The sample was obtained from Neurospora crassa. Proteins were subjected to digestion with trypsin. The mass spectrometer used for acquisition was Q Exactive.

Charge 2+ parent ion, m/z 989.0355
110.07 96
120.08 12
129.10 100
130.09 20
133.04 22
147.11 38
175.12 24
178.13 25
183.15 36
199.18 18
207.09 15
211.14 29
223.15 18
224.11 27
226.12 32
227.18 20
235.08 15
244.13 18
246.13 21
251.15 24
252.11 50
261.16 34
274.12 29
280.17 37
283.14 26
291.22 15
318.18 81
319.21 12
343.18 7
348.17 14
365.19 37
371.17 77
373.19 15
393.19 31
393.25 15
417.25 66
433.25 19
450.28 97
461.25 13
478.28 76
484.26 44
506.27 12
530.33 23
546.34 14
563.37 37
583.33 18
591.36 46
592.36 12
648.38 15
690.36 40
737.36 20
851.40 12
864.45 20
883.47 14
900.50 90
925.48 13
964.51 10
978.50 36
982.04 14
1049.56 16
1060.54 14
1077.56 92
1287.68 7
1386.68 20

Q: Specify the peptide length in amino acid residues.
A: Residue count: 18.

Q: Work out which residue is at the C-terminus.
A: Lysine, written K.

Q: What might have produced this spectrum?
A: ILNHLGTDNVPIC[Carbamidomethyl]IVGNK [99%]

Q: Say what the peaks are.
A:
immonium H 110.07
y1-H2O 129.10
y1-NH3 130.09
immonium C(cam) 133.04
y1 147.11
PI-CO internal 183.15
a2 199.18
PI internal 211.14
HL-CO internal 223.15
NH-CO internal 224.11
b2 227.18
y2-NH3 244.13
IC[Carbamidomethyl]-CO internal 246.13
HL internal 251.15
NH internal 252.11
y2 261.16
IC[Carbamidomethyl] internal 274.12
y3 318.18
LNH internal 365.19
PIC[Carbamidomethyl] internal 371.17
C[Carbamidomethyl]IV internal 373.19
y4 417.25
a4 450.28
b4-NH3 461.25
b4 478.28
PIC[Carbamidomethyl]I internal 484.26
y5 530.33
a5 563.37
PIC[Carbamidomethyl]IV internal 583.33
b5 591.36
b6 648.38
y6 690.36
b8 864.45
y8-NH3 883.47
y8 900.50
b9 978.50
b10-NH3 1060.54
b10 1077.56
y13 1386.68

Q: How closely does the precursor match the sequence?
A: The calculated m/z equals 989.0329; accordingly, the error equals +2.6 ppm.

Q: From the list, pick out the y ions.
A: y1, y2, y3, y4, y5, y6, y8 and y13.